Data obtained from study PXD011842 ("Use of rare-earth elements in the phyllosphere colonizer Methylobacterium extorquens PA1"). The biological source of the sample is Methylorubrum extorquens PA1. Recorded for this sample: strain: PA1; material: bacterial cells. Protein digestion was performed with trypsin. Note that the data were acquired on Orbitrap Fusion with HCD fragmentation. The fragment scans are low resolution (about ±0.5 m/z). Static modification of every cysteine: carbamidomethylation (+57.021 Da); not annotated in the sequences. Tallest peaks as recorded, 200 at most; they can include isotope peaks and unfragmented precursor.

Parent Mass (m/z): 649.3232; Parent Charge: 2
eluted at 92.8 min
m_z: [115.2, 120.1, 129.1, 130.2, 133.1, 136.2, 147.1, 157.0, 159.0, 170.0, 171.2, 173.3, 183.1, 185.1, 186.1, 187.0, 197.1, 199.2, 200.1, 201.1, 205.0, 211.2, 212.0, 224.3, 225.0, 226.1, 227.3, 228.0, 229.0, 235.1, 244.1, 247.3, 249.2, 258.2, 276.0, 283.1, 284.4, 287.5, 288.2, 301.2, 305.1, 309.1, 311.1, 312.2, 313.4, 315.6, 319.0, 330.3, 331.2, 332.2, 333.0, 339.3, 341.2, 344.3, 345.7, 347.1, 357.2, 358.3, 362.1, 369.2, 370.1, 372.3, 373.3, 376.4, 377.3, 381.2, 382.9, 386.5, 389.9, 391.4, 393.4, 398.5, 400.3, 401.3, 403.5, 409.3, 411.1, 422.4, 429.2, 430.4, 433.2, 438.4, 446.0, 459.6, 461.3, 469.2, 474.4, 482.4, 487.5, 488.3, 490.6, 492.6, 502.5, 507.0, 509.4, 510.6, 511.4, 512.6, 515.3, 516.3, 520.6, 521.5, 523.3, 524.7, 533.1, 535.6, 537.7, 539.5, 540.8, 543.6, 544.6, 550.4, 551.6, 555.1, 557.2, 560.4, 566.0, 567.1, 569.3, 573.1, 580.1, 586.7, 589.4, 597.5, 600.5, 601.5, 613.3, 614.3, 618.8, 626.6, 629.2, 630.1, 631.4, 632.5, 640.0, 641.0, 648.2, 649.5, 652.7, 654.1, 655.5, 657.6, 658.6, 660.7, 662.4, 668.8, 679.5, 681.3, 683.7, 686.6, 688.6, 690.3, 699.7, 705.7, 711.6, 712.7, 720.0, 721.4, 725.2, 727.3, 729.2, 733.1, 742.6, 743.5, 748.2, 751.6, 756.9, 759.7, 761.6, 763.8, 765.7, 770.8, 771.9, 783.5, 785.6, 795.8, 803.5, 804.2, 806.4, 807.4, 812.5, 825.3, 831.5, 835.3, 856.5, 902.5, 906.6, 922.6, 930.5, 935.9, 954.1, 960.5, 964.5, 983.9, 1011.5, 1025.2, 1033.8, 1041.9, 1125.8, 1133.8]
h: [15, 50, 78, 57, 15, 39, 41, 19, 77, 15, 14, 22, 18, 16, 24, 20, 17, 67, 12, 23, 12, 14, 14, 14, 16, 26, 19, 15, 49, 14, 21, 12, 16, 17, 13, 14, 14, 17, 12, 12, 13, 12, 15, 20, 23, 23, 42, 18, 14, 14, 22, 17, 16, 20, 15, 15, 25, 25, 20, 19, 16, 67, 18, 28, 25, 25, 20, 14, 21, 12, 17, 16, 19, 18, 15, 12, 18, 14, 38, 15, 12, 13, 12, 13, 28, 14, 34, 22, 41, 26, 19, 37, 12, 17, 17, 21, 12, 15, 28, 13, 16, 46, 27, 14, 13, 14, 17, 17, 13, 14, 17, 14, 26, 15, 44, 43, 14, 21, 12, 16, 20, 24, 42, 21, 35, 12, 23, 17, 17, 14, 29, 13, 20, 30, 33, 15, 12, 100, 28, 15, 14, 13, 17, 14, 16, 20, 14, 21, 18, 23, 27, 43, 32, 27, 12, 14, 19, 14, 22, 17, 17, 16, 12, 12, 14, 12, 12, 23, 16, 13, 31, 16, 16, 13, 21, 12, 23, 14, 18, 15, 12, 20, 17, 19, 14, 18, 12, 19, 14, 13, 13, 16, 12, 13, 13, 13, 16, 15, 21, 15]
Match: AANDGKPAVTEAGP
ID confidence: high
Modifications: none
Molecular formula: C54H88N16O21
Source protein: Two component transcriptional regulator, winged helix family (Mchl_0182, B7L1N4)
Position in protein: 235-248
Species: Methylorubrum extorquens
Observed mass: 1296.632 Da
Ions assigned: y2 = 173.3 | y5 = 474.4 | y11^2 = 521.5 | b4 = 372.3 | b5 = 429.2 | b6 = 557.2 | b12 = 1125.8 | y3-H2O = 226.1 | a2 = 115.2 | b5 iso1 = 430.4